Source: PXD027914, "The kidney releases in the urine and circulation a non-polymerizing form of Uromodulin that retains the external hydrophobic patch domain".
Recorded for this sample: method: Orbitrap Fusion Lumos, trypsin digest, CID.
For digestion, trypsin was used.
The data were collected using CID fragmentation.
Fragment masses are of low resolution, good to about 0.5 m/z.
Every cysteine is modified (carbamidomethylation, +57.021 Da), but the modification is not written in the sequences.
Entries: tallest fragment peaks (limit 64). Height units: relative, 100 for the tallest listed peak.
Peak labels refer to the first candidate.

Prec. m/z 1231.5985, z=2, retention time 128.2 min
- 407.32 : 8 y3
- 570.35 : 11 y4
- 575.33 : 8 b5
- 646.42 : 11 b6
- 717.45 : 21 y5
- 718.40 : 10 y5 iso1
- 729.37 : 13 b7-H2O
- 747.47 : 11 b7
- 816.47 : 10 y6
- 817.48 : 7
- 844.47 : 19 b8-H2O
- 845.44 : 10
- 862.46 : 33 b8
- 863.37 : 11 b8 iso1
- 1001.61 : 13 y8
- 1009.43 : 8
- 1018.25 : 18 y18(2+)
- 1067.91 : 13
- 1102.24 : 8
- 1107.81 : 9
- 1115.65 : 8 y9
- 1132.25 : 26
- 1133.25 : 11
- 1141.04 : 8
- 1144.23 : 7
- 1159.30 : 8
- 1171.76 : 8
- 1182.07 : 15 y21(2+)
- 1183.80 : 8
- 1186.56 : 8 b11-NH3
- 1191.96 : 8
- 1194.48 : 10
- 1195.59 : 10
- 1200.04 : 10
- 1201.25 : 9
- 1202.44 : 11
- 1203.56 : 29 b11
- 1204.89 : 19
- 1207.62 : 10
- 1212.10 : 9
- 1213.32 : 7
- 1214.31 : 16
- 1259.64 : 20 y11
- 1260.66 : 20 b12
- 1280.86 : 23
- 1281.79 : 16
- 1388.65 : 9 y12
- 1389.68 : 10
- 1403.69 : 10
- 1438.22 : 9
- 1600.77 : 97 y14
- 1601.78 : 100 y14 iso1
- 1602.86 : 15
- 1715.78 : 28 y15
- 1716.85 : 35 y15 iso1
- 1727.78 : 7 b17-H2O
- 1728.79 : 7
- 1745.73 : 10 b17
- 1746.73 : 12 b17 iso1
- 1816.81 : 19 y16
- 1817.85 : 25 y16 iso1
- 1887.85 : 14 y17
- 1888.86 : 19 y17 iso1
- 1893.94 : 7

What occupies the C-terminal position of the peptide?
Lysine [K].

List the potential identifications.
VTQVFATDPDEGSNGQVFYFIK (99%)